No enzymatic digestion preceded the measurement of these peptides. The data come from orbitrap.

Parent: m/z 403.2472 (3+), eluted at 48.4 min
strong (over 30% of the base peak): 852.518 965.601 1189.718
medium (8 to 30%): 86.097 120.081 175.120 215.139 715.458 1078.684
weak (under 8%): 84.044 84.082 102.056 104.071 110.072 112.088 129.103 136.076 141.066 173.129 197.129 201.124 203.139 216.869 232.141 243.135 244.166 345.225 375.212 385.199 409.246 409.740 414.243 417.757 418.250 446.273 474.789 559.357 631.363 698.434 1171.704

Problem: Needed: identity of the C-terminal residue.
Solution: Arginine, symbol R.

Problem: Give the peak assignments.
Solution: 175.12 is y1+ +R, 232.14 is y2+ +G, 345.23 is y3+ +I, 446.27 is y4+ +T, 559.36 is y5+ +L, 715.46 is y6+ +R, 852.52 is y7+ +H, 965.60 is y8+ +I, 1078.68 is y9+ +L, 243.14 is b2+ +EL, 698.43 is y6-NH3+, 417.76 is y7-H2O++, 418.25 is y7-NH3++, 474.79 is y8-NH3++, 631.36 is b5-H2O+, 102.06 is a1+, 215.14 is a2+, 84.04 is imm. E-H2O, 86.10 is imm. L/I, 110.07 is imm. H, 112.09 is imm. R-NH3

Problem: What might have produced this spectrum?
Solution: {"ELIHRLTIGR": 0.99}

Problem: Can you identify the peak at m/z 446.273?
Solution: m/z 446.273 is labelled y4+, which refers to the last 4 residues (TIGR), charge 1+.